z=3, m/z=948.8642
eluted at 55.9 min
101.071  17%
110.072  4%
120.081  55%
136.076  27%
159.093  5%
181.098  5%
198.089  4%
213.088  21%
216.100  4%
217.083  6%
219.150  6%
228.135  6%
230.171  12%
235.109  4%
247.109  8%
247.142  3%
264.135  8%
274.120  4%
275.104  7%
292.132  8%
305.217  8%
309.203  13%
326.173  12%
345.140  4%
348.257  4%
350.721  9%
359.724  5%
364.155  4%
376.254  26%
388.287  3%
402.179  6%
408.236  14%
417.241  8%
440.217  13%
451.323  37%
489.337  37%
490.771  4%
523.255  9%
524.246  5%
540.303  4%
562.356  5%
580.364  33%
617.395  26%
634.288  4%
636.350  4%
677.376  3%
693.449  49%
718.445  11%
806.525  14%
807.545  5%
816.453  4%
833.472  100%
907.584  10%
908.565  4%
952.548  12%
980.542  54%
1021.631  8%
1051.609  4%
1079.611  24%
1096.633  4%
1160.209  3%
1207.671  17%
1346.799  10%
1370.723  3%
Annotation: {"101.071": "Imm-Q", "120.081": "Imm-F", "136.076": "Imm-Y", "198.089": "internal NT-18", "213.088": "internal PD", "216.100": "internal NT", "217.083": "internal TD", "228.135": "internal VQ", "264.135": "internal QY-28", "292.132": "internal QY", "305.217": "cleaved tag", "326.173": "internal PDL", "345.140": "internal QTD", "348.257": "a_1", "364.155": "internal TDF", "376.254": "b_1", "440.217": "internal PDLN", "451.323": "y_1", "489.337": "b_2", "562.356": "y_2-18", "580.364": "y_2", "617.395": "b_3", "693.449": "y_3", "718.445": "b_4", "816.453": "b_5-17", "833.472": "b_5", "907.584": "y_5", "952.548": "a_6", "980.542": "b_6", "1021.631": "y_6", "1051.609": "a_7", "1079.611": "b_7", "1207.671": "b_8", "1346.799": "y_9", "1370.723": "b_9"}
Candidates:
* (+304.21)-AIQTDFVQYQPDLNTILEK(+304.21) (prob. 99%)
Chemical formula: C117[13C]14H208N26[15N]4O39
Mass error: +5.0 ppm
Share of listed intensity explained: 79%
Cleavages seen: 15 of 18
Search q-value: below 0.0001
Protein's organism: Mus musculus
Measured neutral mass: 2843.571 Da
Order not shown by the fragments: P11-L13, T15-I16

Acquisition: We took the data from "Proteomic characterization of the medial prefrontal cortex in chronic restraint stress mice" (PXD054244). Sample organism: Mus musculus. Sample details: material: medial prefrontal cortex. The peptides result from digestion with trypsin. For these measurements the instrument was Orbitrap Fusion Lumos.